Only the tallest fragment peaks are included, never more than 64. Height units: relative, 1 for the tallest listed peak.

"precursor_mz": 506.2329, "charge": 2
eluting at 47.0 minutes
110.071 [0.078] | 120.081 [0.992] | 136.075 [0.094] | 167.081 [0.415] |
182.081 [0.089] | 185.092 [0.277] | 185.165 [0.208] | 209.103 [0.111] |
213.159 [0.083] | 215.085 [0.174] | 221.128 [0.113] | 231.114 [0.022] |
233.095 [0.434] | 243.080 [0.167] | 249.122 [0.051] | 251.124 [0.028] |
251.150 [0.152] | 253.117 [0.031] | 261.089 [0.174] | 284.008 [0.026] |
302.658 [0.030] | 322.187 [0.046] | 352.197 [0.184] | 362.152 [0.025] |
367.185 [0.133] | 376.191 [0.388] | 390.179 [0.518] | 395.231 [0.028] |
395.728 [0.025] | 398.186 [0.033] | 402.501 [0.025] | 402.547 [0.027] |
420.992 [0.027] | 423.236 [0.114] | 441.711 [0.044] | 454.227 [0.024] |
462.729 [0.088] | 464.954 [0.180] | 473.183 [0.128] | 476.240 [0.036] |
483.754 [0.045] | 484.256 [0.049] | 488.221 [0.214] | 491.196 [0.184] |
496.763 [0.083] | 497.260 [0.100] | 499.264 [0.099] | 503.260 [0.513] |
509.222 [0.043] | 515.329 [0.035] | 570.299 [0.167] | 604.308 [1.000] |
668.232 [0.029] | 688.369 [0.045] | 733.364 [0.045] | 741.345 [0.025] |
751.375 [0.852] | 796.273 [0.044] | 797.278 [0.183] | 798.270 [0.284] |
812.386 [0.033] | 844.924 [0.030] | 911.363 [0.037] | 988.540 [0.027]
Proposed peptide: EMFTIHAY
Match confidence: 99%
Modifications: none | Calculated mass: 1010.4532 Da | Matched intensity: 67% | Observed mass: 1010.451 Da
Assignments:
110.071 [0.078] imm. H | 120.081 [0.992] imm. F | 136.075 [0.094] imm. Y | 167.081 [0.415] n/a |
182.081 [0.089] y1 | 185.092 [0.277] n/a | 185.165 [0.208] n/a | 209.103 [0.111] int. HA |
213.159 [0.083] n/a | 215.085 [0.174] n/a | 221.128 [0.113] int. FT-CO | 231.114 [0.022] int. FT-H2O |
233.095 [0.434] a2 | 243.080 [0.167] b2-H2O | 249.122 [0.051] int. FT | 251.124 [0.028] n/a |
251.150 [0.152] int. IH | 253.117 [0.031] y2 | 261.089 [0.174] b2 | 284.008 [0.026] n/a |
302.658 [0.030] y5 2+ | 322.187 [0.046] int. IHA | 352.197 [0.184] int. TIH | 362.152 [0.025] n/a |
367.185 [0.133] y6-H2O 2+ | 376.191 [0.388] y6 2+ | 390.179 [0.518] y3 | 395.231 [0.028] n/a |
395.728 [0.025] n/a | 398.186 [0.033] n/a | 402.501 [0.025] n/a | 402.547 [0.027] n/a |
420.992 [0.027] n/a | 423.236 [0.114] int. TIHA | 441.711 [0.044] y7 2+ | 454.227 [0.024] n/a |
462.729 [0.088] n/a | 464.954 [0.180] n/a | 473.183 [0.128] n/a | 476.240 [0.036] n/a |
483.754 [0.045] n/a | 484.256 [0.049] n/a | 488.221 [0.214] n/a | 491.196 [0.184] b4-H2O |
496.763 [0.083] n/a | 497.260 [0.100] n/a | 499.264 [0.099] int. FTIH | 503.260 [0.513] y4 |
509.222 [0.043] n/a | 515.329 [0.035] n/a | 570.299 [0.167] n/a | 604.308 [1.000] y5 |
668.232 [0.029] n/a | 688.369 [0.045] n/a | 733.364 [0.045] y6-H2O | 741.345 [0.025] n/a |
751.375 [0.852] y6 | 796.273 [0.044] n/a | 797.278 [0.183] n/a | 798.270 [0.284] n/a |
812.386 [0.033] n/a | 844.924 [0.030] n/a | 911.363 [0.037] n/a | 988.540 [0.027] n/a

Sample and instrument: Species of origin: Homo sapiens. Peptide fragmentation: HCD.